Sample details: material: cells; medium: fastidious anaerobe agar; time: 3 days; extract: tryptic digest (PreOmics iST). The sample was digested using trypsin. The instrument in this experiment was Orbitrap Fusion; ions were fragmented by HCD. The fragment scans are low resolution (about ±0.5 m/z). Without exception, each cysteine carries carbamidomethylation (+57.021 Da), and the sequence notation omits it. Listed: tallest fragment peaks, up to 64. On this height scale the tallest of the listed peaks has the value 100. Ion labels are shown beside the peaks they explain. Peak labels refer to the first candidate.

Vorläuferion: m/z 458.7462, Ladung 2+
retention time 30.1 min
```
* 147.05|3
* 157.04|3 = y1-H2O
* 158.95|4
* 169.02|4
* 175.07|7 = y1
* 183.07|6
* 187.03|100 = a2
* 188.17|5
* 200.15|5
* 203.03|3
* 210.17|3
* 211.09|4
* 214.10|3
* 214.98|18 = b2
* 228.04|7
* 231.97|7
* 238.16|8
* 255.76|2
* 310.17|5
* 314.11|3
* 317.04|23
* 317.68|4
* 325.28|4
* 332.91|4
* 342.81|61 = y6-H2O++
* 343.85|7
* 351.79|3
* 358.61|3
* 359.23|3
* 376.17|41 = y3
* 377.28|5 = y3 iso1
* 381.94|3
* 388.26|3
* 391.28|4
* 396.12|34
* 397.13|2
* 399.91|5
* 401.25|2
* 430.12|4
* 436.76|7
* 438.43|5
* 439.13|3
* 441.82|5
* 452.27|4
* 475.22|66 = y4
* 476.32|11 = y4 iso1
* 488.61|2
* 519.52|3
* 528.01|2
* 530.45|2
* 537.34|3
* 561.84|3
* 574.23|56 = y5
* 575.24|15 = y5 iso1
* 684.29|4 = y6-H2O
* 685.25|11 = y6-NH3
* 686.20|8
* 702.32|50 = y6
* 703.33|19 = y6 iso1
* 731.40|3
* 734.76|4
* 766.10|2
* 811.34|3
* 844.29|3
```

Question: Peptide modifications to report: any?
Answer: The answer is no.

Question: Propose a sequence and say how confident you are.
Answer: DVQVVSNR (0.99)